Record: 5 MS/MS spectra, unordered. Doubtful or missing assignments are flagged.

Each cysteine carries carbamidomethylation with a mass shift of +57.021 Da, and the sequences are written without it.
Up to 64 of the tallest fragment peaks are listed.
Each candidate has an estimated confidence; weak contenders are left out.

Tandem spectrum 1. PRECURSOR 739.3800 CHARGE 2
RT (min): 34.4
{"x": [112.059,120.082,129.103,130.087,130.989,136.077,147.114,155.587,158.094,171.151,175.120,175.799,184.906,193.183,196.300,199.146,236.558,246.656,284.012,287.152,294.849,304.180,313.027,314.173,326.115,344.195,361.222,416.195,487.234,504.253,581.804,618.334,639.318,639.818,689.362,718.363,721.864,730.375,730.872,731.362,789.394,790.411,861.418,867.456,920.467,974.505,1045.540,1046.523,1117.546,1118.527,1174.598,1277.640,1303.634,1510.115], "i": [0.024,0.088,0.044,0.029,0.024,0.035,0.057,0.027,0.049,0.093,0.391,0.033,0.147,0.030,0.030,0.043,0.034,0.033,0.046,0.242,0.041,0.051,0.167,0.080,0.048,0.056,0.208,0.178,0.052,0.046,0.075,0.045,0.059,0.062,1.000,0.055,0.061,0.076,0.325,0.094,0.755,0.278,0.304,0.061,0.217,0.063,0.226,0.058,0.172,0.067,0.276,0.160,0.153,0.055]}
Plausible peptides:
- FREALGDAQQ(deam)SVR	80%
- FREALGDAQ(deam)QSVR	15%
These differ only in where the modification sits.
Species: Homo sapiens
Assignments, taking the likeliest candidate:
689.362 → y6
789.394 → b7
175.120 → y1
730.872 → prec-NH3(2+)
861.418 → y8
1174.598 → y11
287.152 → b2-NH3
1045.540 → y10
361.222 → y3
416.195 → b3-NH3
1117.546 → b10
1303.634 → b12
120.082 → imm. F
314.173 → int. EAL
730.375 → prec-H2O(2+)
974.505 → y9
344.195 → y3-NH3
487.234 → b4-NH3
304.180 → b2
158.094 → y1-NH3
504.253 → b4
618.334 → y5

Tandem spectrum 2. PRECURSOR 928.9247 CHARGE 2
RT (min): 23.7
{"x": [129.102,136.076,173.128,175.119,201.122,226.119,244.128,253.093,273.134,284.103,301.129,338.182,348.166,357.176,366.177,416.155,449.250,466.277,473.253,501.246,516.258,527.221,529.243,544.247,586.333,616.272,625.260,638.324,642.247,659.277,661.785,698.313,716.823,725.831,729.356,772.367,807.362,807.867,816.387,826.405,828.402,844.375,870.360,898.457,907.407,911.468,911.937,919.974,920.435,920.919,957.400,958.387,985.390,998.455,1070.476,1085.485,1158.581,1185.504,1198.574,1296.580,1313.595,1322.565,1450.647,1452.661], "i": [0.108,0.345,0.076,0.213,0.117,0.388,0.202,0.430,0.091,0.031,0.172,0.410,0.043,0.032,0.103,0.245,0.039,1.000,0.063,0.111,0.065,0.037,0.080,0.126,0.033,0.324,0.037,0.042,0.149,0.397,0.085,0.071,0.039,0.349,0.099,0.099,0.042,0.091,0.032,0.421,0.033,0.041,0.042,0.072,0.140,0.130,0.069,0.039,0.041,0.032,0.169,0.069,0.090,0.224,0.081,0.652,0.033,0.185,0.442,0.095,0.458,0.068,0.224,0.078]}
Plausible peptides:
- (carb)-SLYHDISGDTSGDYRK	99%
Species: Homo sapiens
Assignments:
466.277 → y3
1085.485 → y10
1313.595 → y12
1198.574 → y11
253.093 → int. HD
826.405 → y7
659.277 → b5
226.119 → b2-H2O
725.831 → y13(2+)
136.076 → imm. Y
416.155 → int. YHD
998.455 → y9
1450.647 → y13
244.128 → b2
301.129 → int. YH
544.247 → b4
201.122 → int. IS
129.102 → y1-H2O
366.177 → int. HDI
772.367 → b6
1296.580 → y12-NH3
273.134 → int. YH-CO
529.243 → int. LYHD
173.128 → int. IS-CO
516.258 → a4
638.324 → y5
807.362 → y14(2+)
716.823 → y13-H2O(2+)
449.250 → y3-NH3

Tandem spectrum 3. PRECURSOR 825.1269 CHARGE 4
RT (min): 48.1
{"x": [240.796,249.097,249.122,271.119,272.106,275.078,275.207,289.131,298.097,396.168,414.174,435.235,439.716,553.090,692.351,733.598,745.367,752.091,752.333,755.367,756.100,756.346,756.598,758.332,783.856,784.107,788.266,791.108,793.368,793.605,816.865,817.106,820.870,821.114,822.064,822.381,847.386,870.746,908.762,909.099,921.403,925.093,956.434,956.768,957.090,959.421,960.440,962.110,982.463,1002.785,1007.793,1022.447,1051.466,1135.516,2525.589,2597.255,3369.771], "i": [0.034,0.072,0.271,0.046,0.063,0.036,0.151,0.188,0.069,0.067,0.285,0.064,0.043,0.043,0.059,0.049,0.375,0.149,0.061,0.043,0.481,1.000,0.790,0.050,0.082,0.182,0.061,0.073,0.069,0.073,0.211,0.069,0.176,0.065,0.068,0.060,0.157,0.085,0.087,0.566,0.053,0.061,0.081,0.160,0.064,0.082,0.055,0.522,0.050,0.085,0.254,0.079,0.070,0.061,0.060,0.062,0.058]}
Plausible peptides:
- FEHCNFNDVTTRLRENELTYYCCKK	99%
Species: Homo sapiens
Assignments:
756.346 → y23(4+) M+1
756.598 → y23(4+) M+2
962.110 → y22(3+)
756.100 → y23(4+)
745.367 → y17(3+)
414.174 → b3
249.122 → a2
1007.793 → y23(3+)
820.870 → prec-NH3(4+)
847.386 → b20(3+)
275.207 → y2
908.762 → y21(3+)
870.746 → y20(3+)
1022.447 → y7
396.168 → b3-H2O
821.114 → prec-NH3(4+) M+1
435.235 → y3
1135.516 → y8
752.333 → b12-H2O(2+)
960.440 → b15(2+)
921.403 → y6
758.332 → y5

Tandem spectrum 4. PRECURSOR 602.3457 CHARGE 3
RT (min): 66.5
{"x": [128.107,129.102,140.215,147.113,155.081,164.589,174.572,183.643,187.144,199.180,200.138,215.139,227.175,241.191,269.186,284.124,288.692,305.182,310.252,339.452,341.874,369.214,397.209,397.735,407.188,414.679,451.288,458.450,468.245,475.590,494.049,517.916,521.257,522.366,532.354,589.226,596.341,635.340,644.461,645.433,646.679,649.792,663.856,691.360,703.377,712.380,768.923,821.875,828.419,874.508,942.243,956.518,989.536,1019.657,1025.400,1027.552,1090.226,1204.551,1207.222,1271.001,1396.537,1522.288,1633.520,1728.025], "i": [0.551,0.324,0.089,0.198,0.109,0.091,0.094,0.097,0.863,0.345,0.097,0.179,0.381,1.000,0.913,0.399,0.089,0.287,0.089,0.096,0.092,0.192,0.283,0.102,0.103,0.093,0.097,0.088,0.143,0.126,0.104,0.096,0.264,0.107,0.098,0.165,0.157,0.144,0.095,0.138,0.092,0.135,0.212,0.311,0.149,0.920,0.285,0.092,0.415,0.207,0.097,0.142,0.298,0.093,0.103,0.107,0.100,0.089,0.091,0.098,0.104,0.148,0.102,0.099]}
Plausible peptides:
- (ac)-LLLPGELAKHAVSEGTK	99%
Assignments:
241.191 → a2
712.380 → y14(2+)
269.186 → b2
128.107 → a1
828.419 → y8
284.124 → int. PGE
227.175 → int. LL
199.180 → int. LL-CO
129.102 → y1-H2O
691.360 → y7
305.182 → y3
768.923 → y15(2+)
397.209 → int. LPGE
521.257 → y5
663.856 → y13(2+)
147.113 → y1
596.341 → prec-H2O(3+)
703.377 → y14-H2O(2+)
635.340 → y12(2+)
468.245 → int. PGELA
956.518 → y9
155.081 → int. PG
1027.552 → y10
200.138 → int. AK

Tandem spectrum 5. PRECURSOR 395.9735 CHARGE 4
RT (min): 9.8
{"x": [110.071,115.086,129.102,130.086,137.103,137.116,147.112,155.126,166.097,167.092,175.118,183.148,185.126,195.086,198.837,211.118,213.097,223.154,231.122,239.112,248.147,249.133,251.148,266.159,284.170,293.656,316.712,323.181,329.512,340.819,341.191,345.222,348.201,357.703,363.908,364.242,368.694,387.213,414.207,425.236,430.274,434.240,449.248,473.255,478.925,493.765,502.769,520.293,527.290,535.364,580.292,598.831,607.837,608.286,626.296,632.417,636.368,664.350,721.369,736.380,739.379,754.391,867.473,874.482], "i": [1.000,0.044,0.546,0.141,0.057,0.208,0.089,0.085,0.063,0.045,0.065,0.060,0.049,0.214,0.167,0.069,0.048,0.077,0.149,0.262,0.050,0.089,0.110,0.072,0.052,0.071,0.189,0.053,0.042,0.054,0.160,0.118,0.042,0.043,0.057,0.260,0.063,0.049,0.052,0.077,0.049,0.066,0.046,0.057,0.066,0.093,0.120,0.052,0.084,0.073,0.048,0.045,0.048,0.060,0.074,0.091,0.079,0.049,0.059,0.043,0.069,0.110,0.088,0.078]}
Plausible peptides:
- KHTPLHLAARN(deam)GHK	99%
Assignments:
110.071 → imm. H
129.102 → y1-H2O
341.191 → y3
130.086 → y1-NH3
502.769 → y9(2+)
754.391 → y7
147.112 → y1
249.133 → b2-NH3
867.473 → y8
266.159 → b2
434.240 → y8(2+)
478.925 → b13(3+)
323.181 → y3-H2O
284.170 → y2
414.207 → int. AARN(deam)
248.147 → b2-H2O
607.837 → y11(2+)
449.248 → int. HTPL
357.703 → b6(2+)
348.201 → int. PLH

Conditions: The biological material was derived from Homo sapiens. Digest: trypsin. Fragmentation mode: HCD.